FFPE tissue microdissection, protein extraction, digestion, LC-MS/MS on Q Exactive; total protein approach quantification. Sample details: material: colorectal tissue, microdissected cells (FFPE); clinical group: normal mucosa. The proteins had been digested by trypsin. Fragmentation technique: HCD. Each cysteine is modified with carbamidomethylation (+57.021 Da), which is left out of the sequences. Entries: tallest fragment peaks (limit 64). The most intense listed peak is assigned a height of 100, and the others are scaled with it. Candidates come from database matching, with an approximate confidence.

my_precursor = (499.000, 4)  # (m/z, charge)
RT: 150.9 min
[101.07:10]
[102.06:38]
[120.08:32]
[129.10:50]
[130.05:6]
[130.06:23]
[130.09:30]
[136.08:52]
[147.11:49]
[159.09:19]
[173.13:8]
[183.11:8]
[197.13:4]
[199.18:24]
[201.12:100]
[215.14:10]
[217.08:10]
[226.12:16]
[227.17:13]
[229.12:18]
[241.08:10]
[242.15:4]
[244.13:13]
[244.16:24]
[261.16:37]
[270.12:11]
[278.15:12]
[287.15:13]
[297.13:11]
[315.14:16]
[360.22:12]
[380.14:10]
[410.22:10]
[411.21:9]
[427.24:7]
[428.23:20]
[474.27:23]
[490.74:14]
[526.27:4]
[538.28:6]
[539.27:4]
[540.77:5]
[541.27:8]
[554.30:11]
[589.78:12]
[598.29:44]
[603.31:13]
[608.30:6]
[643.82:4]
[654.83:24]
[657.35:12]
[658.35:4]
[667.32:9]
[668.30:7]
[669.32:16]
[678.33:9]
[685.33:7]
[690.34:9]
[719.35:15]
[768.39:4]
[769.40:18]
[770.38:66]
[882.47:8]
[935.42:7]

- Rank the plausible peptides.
  QWLQEIDRYASENVNK
Certainty: 0.99

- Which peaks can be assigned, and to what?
  101.07 a1; 102.06 imm(E); 129.10 y1-H2O; 130.09 y1-NH3; 136.08 imm(Y); 147.11 y1; 159.09 imm(W); 201.12 int ID-CO; 217.08 int SE; 229.12 int ID; 242.15 int LQ; 244.13 y2-NH3; 261.16 y2; 287.15 a2; 297.13 b2-H2O; 315.14 b2; 360.22 y3; 410.22 b3-H2O; 411.21 b3-NH3; 428.23 b3; 474.27 y4; 526.27 b8-H2O^2+; 538.28 b4-H2O; 540.77 y9^2+; 589.78 y10-NH3^2+; 598.29 y10^2+; 603.31 y5; 643.82 b10-NH3^2+; 654.83 y11^2+; 667.32 b5-H2O; 668.30 b5-NH3; 685.33 b5; 690.34 y6; 719.35 y12^2+

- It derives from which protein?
  Ras-related protein Rab-1A (RAB1A, P62820), residues 104 to 119; the same sequence is also encoded elsewhere (other genes: 1).

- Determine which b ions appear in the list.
  b2, b3 and b5.